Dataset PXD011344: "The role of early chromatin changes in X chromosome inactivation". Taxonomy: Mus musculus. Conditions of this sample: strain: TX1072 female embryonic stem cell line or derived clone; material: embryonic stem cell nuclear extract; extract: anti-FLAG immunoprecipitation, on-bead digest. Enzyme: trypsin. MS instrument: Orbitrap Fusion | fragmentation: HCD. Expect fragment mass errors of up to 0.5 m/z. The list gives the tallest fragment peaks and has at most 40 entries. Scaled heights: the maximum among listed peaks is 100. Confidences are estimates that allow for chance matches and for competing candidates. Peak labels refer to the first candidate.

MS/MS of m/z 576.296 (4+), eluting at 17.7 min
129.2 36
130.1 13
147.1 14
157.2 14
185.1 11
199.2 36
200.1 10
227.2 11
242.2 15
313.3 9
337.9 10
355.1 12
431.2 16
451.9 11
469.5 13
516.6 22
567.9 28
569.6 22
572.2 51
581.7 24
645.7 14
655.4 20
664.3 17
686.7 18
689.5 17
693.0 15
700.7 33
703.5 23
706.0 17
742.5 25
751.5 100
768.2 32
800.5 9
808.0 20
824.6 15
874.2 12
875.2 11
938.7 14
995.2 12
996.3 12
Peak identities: 129.2 is a1 | 242.2 is a2 | 313.3 is y2-H2O | 337.9 is y5^2 | 431.2 is y10^3 | 451.9 is y7^2 | 469.5 is y11^3 | 516.6 is y8^2 | 572.2 is precursor-H2O^4 | 581.7 is y9^2 | 645.7 is y10^2 | 655.4 is b5 | 700.7 is b11^2 | 703.5 is y11^2 | 751.5 is b6-NH3 | 768.2 is y12^2 or b6 | 824.6 is y13^2
Proposed peptide: RLQQELEDKMEVEQQSRR
How sure: 99%
Alternative assignments: none
PTMs: none | Molecular formula: C93H160N32O34S | Theoretical neutral mass: 2301.1495 Da | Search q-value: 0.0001 | Organism: Mus musculus | Measured neutral mass: 2301.155 Da | Order not fixed by the main ion series: R1-E5, L6-E7, V12-E13, Q14-R18